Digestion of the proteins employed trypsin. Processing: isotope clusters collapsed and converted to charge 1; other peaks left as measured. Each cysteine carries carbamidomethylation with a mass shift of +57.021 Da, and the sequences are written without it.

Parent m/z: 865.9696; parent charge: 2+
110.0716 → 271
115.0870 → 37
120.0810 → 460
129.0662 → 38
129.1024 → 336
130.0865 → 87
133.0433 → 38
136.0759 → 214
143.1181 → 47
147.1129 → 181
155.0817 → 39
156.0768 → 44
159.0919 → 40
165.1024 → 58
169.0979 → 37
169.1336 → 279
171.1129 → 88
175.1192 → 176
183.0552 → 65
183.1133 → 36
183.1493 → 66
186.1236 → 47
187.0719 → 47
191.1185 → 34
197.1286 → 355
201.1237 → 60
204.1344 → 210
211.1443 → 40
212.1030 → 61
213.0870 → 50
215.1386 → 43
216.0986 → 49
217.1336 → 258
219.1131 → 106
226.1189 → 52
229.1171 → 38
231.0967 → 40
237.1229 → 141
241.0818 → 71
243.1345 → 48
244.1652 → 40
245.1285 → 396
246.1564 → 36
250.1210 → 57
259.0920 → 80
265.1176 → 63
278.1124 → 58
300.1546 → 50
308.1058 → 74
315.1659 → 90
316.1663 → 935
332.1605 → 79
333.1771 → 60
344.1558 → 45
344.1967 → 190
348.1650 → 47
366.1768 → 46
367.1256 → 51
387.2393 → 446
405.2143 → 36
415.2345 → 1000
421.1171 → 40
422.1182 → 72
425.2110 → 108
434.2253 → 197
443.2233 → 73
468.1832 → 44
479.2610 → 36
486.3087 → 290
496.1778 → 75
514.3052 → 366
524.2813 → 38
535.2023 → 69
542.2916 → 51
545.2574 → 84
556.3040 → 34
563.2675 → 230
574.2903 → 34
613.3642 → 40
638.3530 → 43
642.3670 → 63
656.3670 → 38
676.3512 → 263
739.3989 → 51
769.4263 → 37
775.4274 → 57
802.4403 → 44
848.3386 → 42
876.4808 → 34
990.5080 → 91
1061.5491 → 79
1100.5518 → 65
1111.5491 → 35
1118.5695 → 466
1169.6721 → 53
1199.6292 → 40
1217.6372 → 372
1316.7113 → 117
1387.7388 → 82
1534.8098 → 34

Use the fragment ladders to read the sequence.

The precursor, m/z 865.9696 with charge state 2+, has neutral mass 1729.925 Da.

y fragments, read from the C-terminus, starting with one water and one proton (19.018):
y1 147.1129: +128.0951 = K
y2 204.1344: +57.0215 = G
y3 333.1771: +129.0427 = E
y4 434.2253: +101.0482 = T
y5 563.2675: +129.0422 = E
y6 676.3512: +113.0837 = L/I
y7 775.4274: +99.0762 = V
y9 990.5080: +215.0806 = maybe N + T, or Q + S; order not shown
y10 1061.5491: +71.0411 = A
y11 1118.5695: +57.0204 = G
y12 1217.6372: +99.0677 = V
y13 1316.7113: +99.0741 = V
y14 1387.7388: +71.0275 = A
y15 1534.8098: +147.0710 = F
Step from the final y ion to the whole peptide (MH+): 196.12 = maybe P + V; order not shown

Take a proton (1.007) as the start and read the b series from the N-terminus:
b2 197.1286: +196.1213 = maybe P + V; order not shown
b3 344.1967: +147.0681 = F
b4 415.2345: +71.0378 = A
b5 514.3052: +99.0707 = V

So far the sequence reads [196.1213]FAVVGA[215.0806]VLETEGK, with masses in place of the unread parts. L is written for L/I.

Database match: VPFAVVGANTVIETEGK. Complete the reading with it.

196.1213 = VP (calculated 196.121)
215.0806 = NT (calculated 215.091)
Calculated mass 1729.925 Da; observed 1729.925 Da.

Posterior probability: 99%
Peak labels: 120.0810 (immonium F), 129.0662 (internal GA), 129.1024 (y1-H2O+), 130.0865 (y1-NH3+), 143.1181 (internal AV-CO), 147.1129 (y1+), 169.1336 (a2+), 171.1129 (internal AV), 183.1133 (internal TV-H2O), 186.1236 (y2-H2O+), 187.0719 (internal EG), 191.1185 (internal FA-CO), 197.1286 (b2+), 201.1237 (internal TV), 204.1344 (y2+), 213.0870 (internal ET-H2O), 215.1386 (internal IE-CO), 216.0986 (internal NT), 217.1336 (internal PF-CO), 219.1131 (internal FA), 231.0967 (internal ET), 243.1345 (internal IE), 245.1285 (internal PF), 315.1659 (y3-H2O+), 316.1663 (internal PFA), 333.1771 (y3+), 344.1558 (internal GANT), 344.1967 (b3+), 387.2393 (a4+), 415.2345 (b4+), 434.2253 (y4+), 486.3087 (a5+), 514.3052 (b5+), 545.2574 (y5-H2O+), 563.2675 (y5+), 676.3512 (y6+), 775.4274 (y7+), 990.5080 (y9+), 1061.5491 (y10+), 1100.5518 (y11-H2O+), 1118.5695 (y11+), 1199.6292 (y12-H2O+), 1217.6372 (y12+), 1316.7113 (y13+), 1387.7388 (y14+), 1534.8098 (y15+)